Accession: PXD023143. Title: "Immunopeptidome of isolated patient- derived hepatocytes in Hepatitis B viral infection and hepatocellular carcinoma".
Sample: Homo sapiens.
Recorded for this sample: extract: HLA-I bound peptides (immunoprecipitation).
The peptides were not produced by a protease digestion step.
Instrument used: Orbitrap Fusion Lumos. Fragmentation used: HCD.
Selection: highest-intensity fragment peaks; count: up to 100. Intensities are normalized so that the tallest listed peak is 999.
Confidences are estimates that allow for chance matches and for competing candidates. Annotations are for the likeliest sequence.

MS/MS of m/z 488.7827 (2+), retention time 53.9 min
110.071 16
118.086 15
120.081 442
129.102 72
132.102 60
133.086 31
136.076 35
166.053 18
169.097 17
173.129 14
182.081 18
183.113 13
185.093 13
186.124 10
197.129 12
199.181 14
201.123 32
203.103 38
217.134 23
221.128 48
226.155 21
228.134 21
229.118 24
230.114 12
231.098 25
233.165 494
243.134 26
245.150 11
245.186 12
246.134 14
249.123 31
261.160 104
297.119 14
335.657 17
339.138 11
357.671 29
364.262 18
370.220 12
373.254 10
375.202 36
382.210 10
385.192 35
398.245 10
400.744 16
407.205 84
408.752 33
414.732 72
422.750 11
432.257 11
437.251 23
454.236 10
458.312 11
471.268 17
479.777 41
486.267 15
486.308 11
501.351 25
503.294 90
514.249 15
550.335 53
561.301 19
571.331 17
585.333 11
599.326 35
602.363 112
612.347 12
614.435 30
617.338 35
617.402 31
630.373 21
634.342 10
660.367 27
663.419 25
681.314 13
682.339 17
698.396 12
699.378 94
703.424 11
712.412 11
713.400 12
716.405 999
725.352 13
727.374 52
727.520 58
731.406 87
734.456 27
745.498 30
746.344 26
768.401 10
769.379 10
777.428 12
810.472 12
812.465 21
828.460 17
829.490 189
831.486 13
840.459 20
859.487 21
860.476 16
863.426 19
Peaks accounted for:
* 118.086 = y1
* 120.081 = imm(F)
* 228.134 = y2-H2O
* 229.118 = y2-NH3
* 230.114 = internal TQ
* 233.165 = a2
* 261.160 = b2
* 370.220 = internal NVR
* 375.202 = b3
* 471.268 = internal NVRT
* 479.777 = p-H2O++
* 486.267 = y4-NH3
* 503.294 = y4
* 585.333 = y5-NH3
* 602.363 = y5
* 630.373 = b5
* 698.396 = y6-H2O
* 699.378 = y6-NH3
* 716.405 = y6
* 812.465 = y7-NH3
* 829.490 = y7
Proposed sequence: FLNVRTQV
Estimated confidence: 0.99
Modified residues: none; Formula: C44H73N13O12; Calculated monoisotopic mass: 975.5502 Da; Mass error: +0.7 ppm; Bonds covered: 6 of 7; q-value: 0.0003; Protein: Myeloid differentiation primary response protein MyD88 (MYD88, Q99836); Protein positions: 36-43; Species: Homo sapiens; Measured neutral mass: 975.551 Da; Order taken from the database: T6-Q7